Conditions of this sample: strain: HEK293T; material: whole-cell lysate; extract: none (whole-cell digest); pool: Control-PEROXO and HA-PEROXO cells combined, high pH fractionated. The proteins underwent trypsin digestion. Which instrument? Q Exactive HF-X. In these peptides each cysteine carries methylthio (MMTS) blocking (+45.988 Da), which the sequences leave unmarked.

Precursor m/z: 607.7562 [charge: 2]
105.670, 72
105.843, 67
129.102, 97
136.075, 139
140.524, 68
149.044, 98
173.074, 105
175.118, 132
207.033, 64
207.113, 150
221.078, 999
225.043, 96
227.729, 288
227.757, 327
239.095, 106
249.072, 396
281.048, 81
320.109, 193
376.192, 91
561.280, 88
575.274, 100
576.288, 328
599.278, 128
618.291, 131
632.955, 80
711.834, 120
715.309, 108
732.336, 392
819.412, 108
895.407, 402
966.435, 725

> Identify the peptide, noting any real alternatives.
* CVAYNNQSNR	secure

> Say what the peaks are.
136.08 = imm. Y | 175.12 = y1+ | 221.08 = a2+ | 249.07 = b2+ | 320.11 = b3+ | 376.19 = y3+ | 618.29 = y5+ | 715.31 = y6-NH3+ | 732.34 = y6+ | 895.41 = y7+ | 966.44 = y8+

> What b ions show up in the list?
b2 and b3.

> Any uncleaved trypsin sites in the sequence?
No missed sites.